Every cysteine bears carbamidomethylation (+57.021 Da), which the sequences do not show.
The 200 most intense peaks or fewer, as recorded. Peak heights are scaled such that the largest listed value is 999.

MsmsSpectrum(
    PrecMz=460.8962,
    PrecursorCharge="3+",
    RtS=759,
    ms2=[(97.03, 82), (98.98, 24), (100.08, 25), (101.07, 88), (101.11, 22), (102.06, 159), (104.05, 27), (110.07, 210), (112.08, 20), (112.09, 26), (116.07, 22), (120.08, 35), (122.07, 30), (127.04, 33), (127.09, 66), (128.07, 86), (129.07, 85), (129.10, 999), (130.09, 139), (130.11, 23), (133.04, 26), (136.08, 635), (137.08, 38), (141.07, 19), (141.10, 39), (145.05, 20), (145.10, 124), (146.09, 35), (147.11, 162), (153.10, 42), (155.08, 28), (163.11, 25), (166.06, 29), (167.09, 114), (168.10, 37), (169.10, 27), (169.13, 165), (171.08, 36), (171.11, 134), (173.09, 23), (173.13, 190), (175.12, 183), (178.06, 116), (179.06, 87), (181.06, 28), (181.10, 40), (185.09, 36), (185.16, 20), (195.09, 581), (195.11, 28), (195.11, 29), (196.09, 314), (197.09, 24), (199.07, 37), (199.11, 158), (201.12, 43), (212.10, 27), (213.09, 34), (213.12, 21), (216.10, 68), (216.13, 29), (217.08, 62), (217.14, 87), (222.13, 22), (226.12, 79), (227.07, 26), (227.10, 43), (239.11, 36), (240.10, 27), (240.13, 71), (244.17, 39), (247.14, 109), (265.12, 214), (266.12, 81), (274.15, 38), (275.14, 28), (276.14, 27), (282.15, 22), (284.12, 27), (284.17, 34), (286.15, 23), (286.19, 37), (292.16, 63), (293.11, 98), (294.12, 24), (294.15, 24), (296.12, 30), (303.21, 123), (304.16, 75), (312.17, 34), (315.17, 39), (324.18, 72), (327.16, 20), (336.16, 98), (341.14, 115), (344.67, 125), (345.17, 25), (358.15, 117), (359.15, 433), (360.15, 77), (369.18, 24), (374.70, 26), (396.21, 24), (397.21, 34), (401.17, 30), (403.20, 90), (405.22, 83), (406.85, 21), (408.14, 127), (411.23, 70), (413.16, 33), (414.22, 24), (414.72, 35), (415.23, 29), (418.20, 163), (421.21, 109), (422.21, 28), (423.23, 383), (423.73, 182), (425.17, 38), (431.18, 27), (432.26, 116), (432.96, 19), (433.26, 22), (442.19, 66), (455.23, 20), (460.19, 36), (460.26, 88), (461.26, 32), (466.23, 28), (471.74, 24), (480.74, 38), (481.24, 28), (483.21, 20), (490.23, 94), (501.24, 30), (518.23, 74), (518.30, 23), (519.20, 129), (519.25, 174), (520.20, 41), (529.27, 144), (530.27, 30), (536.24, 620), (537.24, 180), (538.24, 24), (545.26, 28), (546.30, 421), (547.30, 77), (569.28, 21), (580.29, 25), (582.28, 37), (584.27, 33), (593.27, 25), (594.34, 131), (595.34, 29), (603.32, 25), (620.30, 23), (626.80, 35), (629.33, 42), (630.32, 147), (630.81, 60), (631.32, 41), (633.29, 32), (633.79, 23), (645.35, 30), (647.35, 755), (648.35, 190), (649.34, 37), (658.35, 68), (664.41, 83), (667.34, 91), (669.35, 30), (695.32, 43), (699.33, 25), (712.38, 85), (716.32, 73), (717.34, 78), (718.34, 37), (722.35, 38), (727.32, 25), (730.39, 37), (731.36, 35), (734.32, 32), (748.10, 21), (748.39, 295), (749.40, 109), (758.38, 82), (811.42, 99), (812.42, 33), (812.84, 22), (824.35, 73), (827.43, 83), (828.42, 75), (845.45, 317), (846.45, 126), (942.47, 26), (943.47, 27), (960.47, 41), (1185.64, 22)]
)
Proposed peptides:
1. KYEDPTTNERK: confident, 99%
Modified residues: none | Elemental formula: C58H93N17O22 | Precursor mass error: -1.0 ppm | Share of listed intensity explained: 52% | Backbone bonds with an ion: 10 of 10 | Protein: Single-stranded DNA-binding protein (MEDL_68606, A0A8S3VKU0) | Protein positions: 116-126 | Taxon: Mytilus edulis | Order taken from the database: none
Annotation: 101.11 is a1 | 102.06 is imm(E) | 112.09 is imm(R-NH3) | 129.10 is y1-H2O | 130.09 is y1-NH3 | 130.11 is y1-H2O iso1 | 136.08 is imm(Y) | 137.08 is imm(Y) iso1 | 147.11 is y1 | 171.11 is PT-CO internal | 181.10 is PT-H2O internal | 185.09 is DP-CO internal | 199.11 is PT internal | 213.09 is DP internal | 216.10 is TN internal | 265.12 is YE-CO internal | 266.12 is YE-CO internal iso1 | 274.15 is b2-H2O | 275.14 is b2-NH3 | 286.15 is ER internal | 286.19 is y2-NH3 | 292.16 is b2 | 293.11 is YE internal | 294.12 is YE internal iso1 | 303.21 is y2 | 315.17 is y5-H2O^2 | 324.18 is y5^2 | 374.70 is y6^2 | 403.20 is b3-H2O | 408.14 is YED internal | 414.72 is y7-NH3^2 | 415.23 is y3-NH3 | 418.20 is y10^3 | 421.21 is b3 | 422.21 is b3 iso1 | 423.23 is y7^2 | 423.73 is y7^2 iso1 | 432.26 is y3 | 433.26 is y3 iso1 | 471.74 is y8-H2O^2 | 480.74 is y8^2 | 481.24 is y8^2 iso1 | 501.24 is TNER internal | 518.23 is b4-H2O | 529.27 is y4-NH3 | 536.24 is b4 | 537.24 is b4 iso1 | 538.24 is b4 iso2 | 545.26 is y9^2 | 546.30 is y4 | 547.30 is y4 iso1 | 626.80 is y10^2 | 629.33 is y5-H2O | 630.32 is y5-NH3 | 633.29 is b5 | 647.35 is y5 | 648.35 is y5 iso1 | 716.32 is b6-H2O | 730.39 is y6-H2O | 731.36 is y6-NH3 | 748.39 is y6 | 749.40 is y6 iso1 | 845.45 is y7 | 846.45 is y7 iso1 | 942.47 is y8-H2O | 943.47 is y8-H2O iso1 | 960.47 is y8

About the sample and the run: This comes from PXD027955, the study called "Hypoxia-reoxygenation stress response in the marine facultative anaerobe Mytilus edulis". Organism: Mytilus edulis. The sample: material: digestive gland mitochondria; extract: phosphoprotein enrichment; treatment: normoxic control. Proteolysis was carried out with trypsin. Spectra from Q Exactive.